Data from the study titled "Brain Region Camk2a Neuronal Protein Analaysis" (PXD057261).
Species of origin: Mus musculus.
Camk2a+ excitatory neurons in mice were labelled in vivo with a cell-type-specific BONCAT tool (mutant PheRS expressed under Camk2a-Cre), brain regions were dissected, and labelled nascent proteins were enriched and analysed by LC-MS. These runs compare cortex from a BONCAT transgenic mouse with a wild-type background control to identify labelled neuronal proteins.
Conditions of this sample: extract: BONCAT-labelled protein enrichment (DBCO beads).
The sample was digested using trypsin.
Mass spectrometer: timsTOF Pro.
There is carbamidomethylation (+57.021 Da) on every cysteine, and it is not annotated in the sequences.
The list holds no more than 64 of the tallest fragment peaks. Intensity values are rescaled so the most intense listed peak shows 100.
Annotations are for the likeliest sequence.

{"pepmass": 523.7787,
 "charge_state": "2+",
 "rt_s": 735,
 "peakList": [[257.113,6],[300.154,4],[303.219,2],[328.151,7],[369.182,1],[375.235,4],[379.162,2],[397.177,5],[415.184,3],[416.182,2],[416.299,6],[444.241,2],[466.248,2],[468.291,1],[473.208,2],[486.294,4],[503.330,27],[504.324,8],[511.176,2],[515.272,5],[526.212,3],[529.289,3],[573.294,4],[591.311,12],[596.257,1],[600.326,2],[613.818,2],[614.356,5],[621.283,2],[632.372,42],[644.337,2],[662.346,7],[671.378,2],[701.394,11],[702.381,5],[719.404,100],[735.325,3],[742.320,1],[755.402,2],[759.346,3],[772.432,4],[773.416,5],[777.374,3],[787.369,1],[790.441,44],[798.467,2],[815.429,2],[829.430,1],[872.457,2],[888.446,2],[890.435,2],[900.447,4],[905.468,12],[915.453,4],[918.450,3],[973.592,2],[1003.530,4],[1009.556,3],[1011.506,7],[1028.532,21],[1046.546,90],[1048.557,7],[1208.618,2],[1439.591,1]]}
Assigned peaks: b2 at 257.11, a3 at 300.15, b3 at 328.15, b4 at 415.18, y3 at 416.30, y4 at 503.33, b5-H2O at 526.21, y5-H2O at 614.36, y5 at 632.37, y6-H2O at 701.39, y6-NH3 at 702.38, y6 at 719.40, y7-H2O at 772.43, y7-NH3 at 773.42, y7 at 790.44, y8-NH3 at 888.45, b8 at 900.45, y8 at 905.47, precursor at 1046.55
Assignment: (+27.99)-LDASESLRK (prob. 90%)
Modifications: formylation on the N-terminus | Molecular formula: C43H75N13O17 | Calculated monoisotopic mass: 1045.5404 Da | Error: +2.3 ppm | Intensity explained: 71% | Bonds covered: 7 of 8 | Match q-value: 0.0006 | Observed mass: 1045.543 Da